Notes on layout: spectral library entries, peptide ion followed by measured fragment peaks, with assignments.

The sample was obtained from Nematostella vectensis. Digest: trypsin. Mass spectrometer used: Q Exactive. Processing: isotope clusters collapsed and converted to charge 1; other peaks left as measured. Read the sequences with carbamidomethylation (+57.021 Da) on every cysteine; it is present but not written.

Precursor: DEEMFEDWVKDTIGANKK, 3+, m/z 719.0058
159.092; 10 (imm. W)
173.056; 17
173.129; 8
175.119; 5
181.061; 20
185.165; 18
199.072; 13
201.124; 9
213.159; 8
217.082; 64 (a2)
226.119; 8
229.118; 9
233.095; 5
245.077; 61 (b2)
246.127; 22
274.122; 12
275.208; 5 (y2)
286.139; 28
302.114; 5 (int(DW))
328.114; 10
328.187; 5
345.159; 21
356.109; 8 (b3-H2O)
374.120; 36 (b3)
385.209; 6
389.251; 5 (y3)
392.146; 7 (int(FED))
476.247; 6
517.311; 21 (y5)
547.277; 5
628.339; 5
630.371; 12
630.860; 6
650.314; 24
656.363; 5
731.444; 11 (y7)
743.394; 5 (y13-H2O++)
743.889; 6 (y13-H2O++ iso1)
751.365; 7
753.383; 7
776.344; 10
816.917; 6 (y14-H2O++)
828.454; 11 (y8-H2O)
846.466; 11 (y8)
847.384; 9
867.429; 8
869.471; 10
937.441; 5
938.455; 8
974.564; 16 (y9)
975.552; 6
979.522; 6
980.514; 9
1052.471; 28
1073.627; 7 (y10)
1093.589; 9
1151.538; 5
1163.638; 15
1374.734; 18 (y12)
1503.776; 36 (y13)
1650.847; 100 (y14)
1781.888; 91 (y15)
1892.917; 31 (y16-H2O)
1910.931; 86 (y16)
Assignment confidence: near certain

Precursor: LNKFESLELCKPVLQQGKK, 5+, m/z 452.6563
159.091; 5
169.134; 7
171.113; 13
173.129; 13
175.119; 9
183.113; 4
185.165; 15
186.124; 4
187.144; 6
189.070; 10
197.129; 7
201.123; 6
213.161; 6
215.139; 8
226.118; 7
235.119; 9
242.150; 4
254.150; 7
259.658; 6
274.122; 5
289.133; 9
302.153; 10
319.172; 15
332.230; 5 (y3)
385.154; 4
416.190; 6
433.215; 15
437.176; 6
443.264; 6 (y4-NH3)
460.287; 8 (y4)
518.308; 27
519.322; 5
571.323; 10 (y5-NH3)
583.310; 7
588.352; 6 (y5)
593.333; 13
606.286; 8
666.323; 4
701.437; 7 (y6)
733.397; 5
747.450; 13
848.418; 5
860.536; 14
880.525; 7 (y8-NH3)
891.502; 9
897.552; 41 (y8)
903.548; 4
949.509; 14
1025.649; 10 (y9)
1086.571; 10
1093.543; 9
1168.647; 5 (y10-NH3)
1183.622; 75
1186.678; 9
1240.612; 19
1298.764; 26 (y11)
1305.693; 21
1339.707; 14
1409.791; 30 (y12-H2O)
1417.735; 6
1427.803; 26 (y12)
1436.762; 100
1579.766; 5
1627.922; 5 (y14)
Assignment confidence: near certain

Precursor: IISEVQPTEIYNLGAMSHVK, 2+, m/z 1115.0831
189.087; 2 (int(SE-CO))
199.180; 8 (a2)
201.123; 2 (int(IS))
217.082; 10 (int(SE))
227.175; 9 (b2)
228.134; 5 (int(VQ))
242.150; 2 (int(LGA))
296.197; 3 (b3-H2O)
298.140; 1 (int(SEV-H2O))
312.155; 3 (int(ISE-H2O))
314.208; 4 (b3)
316.150; 14 (int(SEV))
328.151; 1 (int(PTE))
330.165; 4 (int(ISE))
333.177; 2
357.176; 2 (int(EVQ))
383.240; 2 (y3)
401.240; 2
411.223; 2
425.241; 8 (b4-H2O)
426.189; 2
429.235; 13 (int(ISEV))
439.178; 2
441.237; 2 (int(PTEI))
443.250; 10 (b4)
444.202; 4
444.264; 2
470.271; 4 (y4)
514.325; 5 (a5)
524.312; 2 (b5-H2O)
539.278; 3
542.319; 9 (b5)
553.296; 2
557.293; 6
571.306; 2
601.312; 3 (y5)
652.363; 2 (b6-H2O)
670.376; 5 (b6)
672.348; 2 (y6)
729.370; 12 (y7)
831.420; 2
842.450; 6 (y8)
942.455; 2
956.496; 7 (y9)
1119.562; 17 (y10)
1232.645; 9 (y11)
1297.610; 1
1315.607; 2
1362.697; 3
1413.681; 7
1463.722; 2
1497.724; 2
1541.781; 2 (y14-H2O)
1542.770; 8 (y14-NH3)
1559.786; 100 (y14)
1601.816; 7
1670.827; 28 (y15-NH3)
1672.806; 5
1687.871; 2
1688.846; 9
1786.908; 3 (y16)
1788.928; 2
1839.904; 2
2003.995; 2
Assignment confidence: near certain

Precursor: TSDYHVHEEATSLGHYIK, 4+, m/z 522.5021
147.113; 31 (y1)
159.092; 9
161.092; 27 (a2)
171.077; 7 (b2-H2O)
173.129; 17
175.119; 15
183.114; 8
186.088; 7
189.087; 13 (b2)
199.181; 10
200.139; 7
201.124; 8
207.112; 9
212.103; 9
221.129; 8
233.092; 27
251.103; 46
258.092; 11
260.196; 11 (y2)
279.097; 40
294.182; 17
301.128; 9
357.161; 8
358.150; 13 (int(GHY))
393.142; 8
401.213; 15
423.261; 14 (y3)
500.809; 8
501.770; 10
553.282; 9
560.322; 20 (y4)
605.304; 12
617.342; 49 (y5)
633.644; 8 (y16+++)
650.333; 100
660.387; 9
669.366; 10
683.372; 9
692.849; 8 (y12++)
720.330; 16
730.326; 17
730.435; 12 (y6)
764.374; 80
781.415; 10
800.405; 8
817.456; 32 (y7)
819.420; 21
834.371; 26
879.404; 67
889.449; 11
890.362; 11
891.384; 7
918.503; 11 (y8)
931.426; 75
989.549; 7 (y9)
997.398; 12
1026.539; 50
1044.518; 35
1044.627; 22
1151.470; 12 (b10-H2O)
1163.590; 7
1169.494; 10 (b10)
1252.529; 7 (b11-H2O)
1565.883; 10
Assignment confidence: near certain

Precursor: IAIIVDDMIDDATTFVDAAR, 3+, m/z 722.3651
157.134; 16 (a2)
159.092; 15
171.112; 8
173.130; 9
175.119; 10 (y1)
185.092; 11
185.128; 38 (b2)
185.165; 8
199.180; 32 (int(II-CO))
201.122; 17 (int(ID-CO))
211.145; 9
214.154; 10
227.175; 10 (int(II))
228.132; 9
229.118; 15 (int(ID))
230.080; 8
253.191; 10
253.414; 14
270.180; 8
282.179; 15
298.212; 51 (b3)
311.348; 8
317.193; 18 (y3)
362.098; 13
397.281; 14 (int(AIIV))
411.300; 9 (b4)
432.221; 19 (y4)
531.288; 60 (y5)
546.248; 8
574.254; 11
586.320; 9
678.360; 100 (y6)
705.184; 9
758.371; 9
761.393; 10 (y7-H2O)
779.406; 61 (y7)
871.469; 12 (b8)
880.451; 46 (y8)
906.943; 9
1163.532; 21 (y11-H2O)
1696.122; 10
Assignment confidence: near certain